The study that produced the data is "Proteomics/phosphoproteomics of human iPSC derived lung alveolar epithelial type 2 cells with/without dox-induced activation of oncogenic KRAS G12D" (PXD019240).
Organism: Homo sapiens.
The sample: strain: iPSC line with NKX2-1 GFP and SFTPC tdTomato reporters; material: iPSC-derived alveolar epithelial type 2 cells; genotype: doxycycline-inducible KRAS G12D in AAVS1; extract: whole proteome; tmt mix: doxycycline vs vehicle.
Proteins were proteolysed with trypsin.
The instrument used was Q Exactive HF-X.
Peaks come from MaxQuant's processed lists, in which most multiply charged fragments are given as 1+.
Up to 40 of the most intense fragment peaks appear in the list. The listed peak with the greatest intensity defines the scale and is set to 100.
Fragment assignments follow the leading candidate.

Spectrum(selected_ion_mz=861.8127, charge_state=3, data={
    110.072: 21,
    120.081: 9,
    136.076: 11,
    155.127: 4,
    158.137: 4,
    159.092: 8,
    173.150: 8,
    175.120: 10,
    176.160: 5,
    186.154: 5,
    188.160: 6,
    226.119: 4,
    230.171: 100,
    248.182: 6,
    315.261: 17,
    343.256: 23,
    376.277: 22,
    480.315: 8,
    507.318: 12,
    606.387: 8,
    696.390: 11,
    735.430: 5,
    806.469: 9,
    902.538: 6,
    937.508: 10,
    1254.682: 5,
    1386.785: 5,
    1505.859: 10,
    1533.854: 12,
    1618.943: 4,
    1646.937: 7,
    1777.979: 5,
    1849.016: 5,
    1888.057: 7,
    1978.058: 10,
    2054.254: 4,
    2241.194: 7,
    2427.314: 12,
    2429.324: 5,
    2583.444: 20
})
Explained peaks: 110.072 imm H, 120.081 imm F, 230.171 tag ion, 315.261 a1, 343.256 b1, 376.277 y1, 480.315 b2, 507.318 y2, 606.387 y3, 696.390 b4, 735.430 y4, 806.469 y5, 937.508 y6, 1254.682 y9, 1386.785 b8, 1505.859 a9, 1533.854 b9, 1618.943 a10, 1646.937 b10, 1777.979 b11, 1849.016 b12, 1888.057 y12, 1978.058 b13, 2241.194 y15, 2583.444 prec
Ranked matches: {"[TMT6plex]-IHTDFEK[TMT6plex]GFIMAEVMK[TMT6plex]": "99%"}
Modifications: a TMT 6/10/11-plex tag on the N-terminus, a TMT 6/10/11-plex tag on K7 and a TMT 6/10/11-plex tag on K16; Molecular formula: C110[13C]12H194N23[15N]3O30S2; Error: -1.8 ppm; Matched intensity: 78%; Backbone bonds with an ion: 12 of 15; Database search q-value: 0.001; Species: Homo sapiens; Observed mass: 2582.416 Da; Residues the ladder does not order: T3-D4, F5-K7